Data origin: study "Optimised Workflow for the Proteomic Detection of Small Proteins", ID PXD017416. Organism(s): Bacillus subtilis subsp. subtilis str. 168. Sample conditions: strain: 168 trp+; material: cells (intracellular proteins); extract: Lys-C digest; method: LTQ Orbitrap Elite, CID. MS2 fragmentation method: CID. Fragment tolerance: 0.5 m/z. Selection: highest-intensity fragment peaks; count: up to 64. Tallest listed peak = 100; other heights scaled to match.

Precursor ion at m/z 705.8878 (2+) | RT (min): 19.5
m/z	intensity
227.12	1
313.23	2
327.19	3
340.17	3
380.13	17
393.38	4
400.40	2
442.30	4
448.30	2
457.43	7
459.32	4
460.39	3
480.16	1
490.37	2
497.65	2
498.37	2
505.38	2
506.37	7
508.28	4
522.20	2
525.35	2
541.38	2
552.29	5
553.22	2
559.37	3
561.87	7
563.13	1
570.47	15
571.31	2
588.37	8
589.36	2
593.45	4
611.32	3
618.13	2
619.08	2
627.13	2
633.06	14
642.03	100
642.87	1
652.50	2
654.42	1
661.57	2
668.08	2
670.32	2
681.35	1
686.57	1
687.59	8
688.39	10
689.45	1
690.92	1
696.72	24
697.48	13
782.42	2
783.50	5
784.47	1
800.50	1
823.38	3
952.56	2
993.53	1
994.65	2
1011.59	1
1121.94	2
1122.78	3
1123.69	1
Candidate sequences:
#1 ASIPELPDERRK (confidence 0.99)
Modifications: none
Calculated monoisotopic mass: 1409.7627 Da
Explained intensity: 28%
Bonds covered: 5 of 11
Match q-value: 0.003
Protein's organism: Bacillus subtilis
Precursor neutral mass: 1409.761 Da
Ion assignments:
227.12	1	unassigned
313.23	2	unassigned
327.19	3	unassigned
340.17	3	unassigned
380.13	17	unassigned
393.38	4	unassigned
400.40	2	unassigned
442.30	4	y3-NH3
448.30	2	unassigned
457.43	7	y7²⁺
459.32	4	y3
460.39	3	unassigned
480.16	1	unassigned
490.37	2	unassigned
497.65	2	unassigned
498.37	2	b5
505.38	2	unassigned
506.37	7	unassigned
508.28	4	unassigned
522.20	2	unassigned
525.35	2	unassigned
541.38	2	unassigned
552.29	5	unassigned
553.22	2	unassigned
559.37	3	unassigned
561.87	7	unassigned
563.13	1	unassigned
570.47	15	y9²⁺ or y4-H2O
571.31	2	unassigned
588.37	8	y4
589.36	2	y4 M+1
593.45	4	b6-H2O
611.32	3	b6
618.13	2	unassigned
619.08	2	unassigned
627.13	2	unassigned
633.06	14	b11²⁺
642.03	100	unassigned
642.87	1	unassigned
652.50	2	unassigned
654.42	1	unassigned
661.57	2	unassigned
668.08	2	unassigned
670.32	2	unassigned
681.35	1	unassigned
686.57	1	unassigned
687.59	8	unassigned
688.39	10	unassigned
689.45	1	unassigned
690.92	1	unassigned
696.72	24	parent-H2O²⁺
697.48	13	unassigned
782.42	2	y6-H2O
783.50	5	y6-NH3
784.47	1	y6-NH3 M+1
800.50	1	unassigned
823.38	3	b8
952.56	2	unassigned
993.53	1	unassigned
994.65	2	unassigned
1011.59	1	unassigned
1121.94	2	unassigned
1122.78	3	unassigned
1123.69	1	unassigned